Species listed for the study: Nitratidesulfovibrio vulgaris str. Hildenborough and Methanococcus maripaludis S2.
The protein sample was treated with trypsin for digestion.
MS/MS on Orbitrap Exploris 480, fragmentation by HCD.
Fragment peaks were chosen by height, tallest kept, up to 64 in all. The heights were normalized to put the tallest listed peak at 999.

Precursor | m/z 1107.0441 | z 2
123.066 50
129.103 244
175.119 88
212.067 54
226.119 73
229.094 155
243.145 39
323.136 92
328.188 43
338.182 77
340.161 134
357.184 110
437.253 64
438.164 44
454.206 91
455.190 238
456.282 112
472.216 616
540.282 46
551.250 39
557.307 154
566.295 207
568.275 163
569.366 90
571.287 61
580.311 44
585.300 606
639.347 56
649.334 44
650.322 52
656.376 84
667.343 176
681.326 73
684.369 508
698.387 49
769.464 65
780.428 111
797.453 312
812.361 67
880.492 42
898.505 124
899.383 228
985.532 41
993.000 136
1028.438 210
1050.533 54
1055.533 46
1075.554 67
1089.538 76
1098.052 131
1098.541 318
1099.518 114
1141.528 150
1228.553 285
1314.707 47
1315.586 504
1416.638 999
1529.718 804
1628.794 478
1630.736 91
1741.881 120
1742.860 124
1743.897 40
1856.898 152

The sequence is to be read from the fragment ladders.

The neutral mass calculated from the precursor m/z 1107.0441 and charge 2+ is 2212.074 Da.

y ladder, read from the C-terminal end, beginning with water plus a proton (19.018):
y1 175.119: +156.101 = R
y2 338.182: +163.063 = Y
y3 437.253: +99.071 = V
y4 566.295: +129.042 = E
y5 681.326: +115.031 = D
y6 812.361: +131.035 = M
y8 1028.438: +216.077 = a gap consistent with C + L/I, or D + T, or E + S
y9 1141.528: +113.090 = L/I
y10 1228.553: +87.025 = S
y11 1315.586: +87.033 = S
y12 1416.638: +101.052 = T
y13 1529.718: +113.080 = L/I
y14 1628.794: +99.076 = V
y15 1741.881: +113.087 = L/I
y16 1856.898: +115.017 = D
Remainder from the last y ion to MH+: 356.18 = an unassigned stretch

Take a proton (1.007) as the start and read the b series from the N-terminus:
b2 229.094: +228.087 = a gap consistent with M + P, or N + N
b4 472.216: +243.122 = a gap consistent with D + K, or R + S
b5 585.300: +113.084 = L/I
b6 684.369: +99.069 = V
b7 797.453: +113.084 = L/I
b8 898.505: +101.052 = T
b9 985.532: +87.027 = S

The complement of y 1856.898 lies 128.10 from b 229.094: K

These steps get as far as <gap 228.087>KDLVLTSSL<gap 216.077>MDEVYR, leaving the gaps open. Each L may be isoleucine.

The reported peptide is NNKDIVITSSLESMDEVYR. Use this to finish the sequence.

Gap 228.087 -> NN (228.086)
Gap 216.077 -> ES (216.075)
The peptide's calculated mass is 2212.068 Da.

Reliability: almost certain
Peak identities: 175.119 y1; 338.182 y2; 437.253 y3; 566.295 y4; 681.326 y5; 812.361 y6; 1028.438 y8; 1141.528 y9; 1228.553 y10; 1315.586 y11; 1416.638 y12; 1529.718 y13; 1628.794 y14; 1741.881 y15; 1856.898 y16; 993.000 y17 2+; 229.094 b2; 472.216 b4; 585.300 b5; 684.369 b6; 797.453 b7; 898.505 b8; 985.532 b9; 212.067 b2-NH3; 340.161 b3-NH3; 454.206 b4-H2O; 455.190 b4-NH3; 568.275 b5-NH3; 667.343 b6-NH3; 780.428 b7-NH3; 880.492 b8-H2O; 1055.533 b10-NH3; 649.334 b12-NH3 2+; 557.307 a5; 656.376 a6; 243.145 int NK; 328.188 int DIV; 456.282 int KDIV